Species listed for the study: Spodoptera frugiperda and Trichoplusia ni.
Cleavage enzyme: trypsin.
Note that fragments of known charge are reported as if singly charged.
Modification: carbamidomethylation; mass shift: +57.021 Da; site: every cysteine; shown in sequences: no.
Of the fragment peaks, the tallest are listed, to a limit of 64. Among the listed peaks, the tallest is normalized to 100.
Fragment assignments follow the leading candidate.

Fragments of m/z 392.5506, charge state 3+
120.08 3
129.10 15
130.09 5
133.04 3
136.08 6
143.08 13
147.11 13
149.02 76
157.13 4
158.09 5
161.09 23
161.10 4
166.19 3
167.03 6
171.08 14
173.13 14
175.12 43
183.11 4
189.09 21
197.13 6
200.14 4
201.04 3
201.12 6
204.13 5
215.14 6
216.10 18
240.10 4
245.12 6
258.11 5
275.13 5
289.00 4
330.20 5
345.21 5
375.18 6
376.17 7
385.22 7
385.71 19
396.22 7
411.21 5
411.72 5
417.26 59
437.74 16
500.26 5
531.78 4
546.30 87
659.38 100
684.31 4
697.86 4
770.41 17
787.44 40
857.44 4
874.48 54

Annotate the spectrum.
m/z 175.12: y1 +R
m/z 417.26: y4 +GGK
m/z 546.30: y5 +E
m/z 659.38: y6 +L
m/z 330.20: y6²⁺
m/z 787.44: y7 +Q
m/z 874.48: y8 +S
m/z 437.74: y8²⁺
m/z 531.78: y10²⁺ +ST
m/z 201.12: b2 +IS
m/z 158.09: y1-NH3
m/z 770.41: y7-NH3
m/z 385.22: y7-H2O²⁺
m/z 385.71: y7-NH3²⁺
m/z 857.44: y8-NH3
m/z 183.11: b2-H2O
m/z 173.13: a2
m/z 161.09: int. ST-CO
m/z 171.08: int. ST-H2O
m/z 189.09: int. ST
m/z 216.10: int. SQ

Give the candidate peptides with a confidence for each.
ISTSQLEGGKR
How sure: 99%

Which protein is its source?
non-specific serine/threonine protein kinase (LOC118276640, A0A9R0DZ51, Spodoptera frugiperda), residues 1268 to 1278 (shared; other genes: 2).

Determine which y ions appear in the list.
y1, y4, y5, y6, y7, y8 and y10.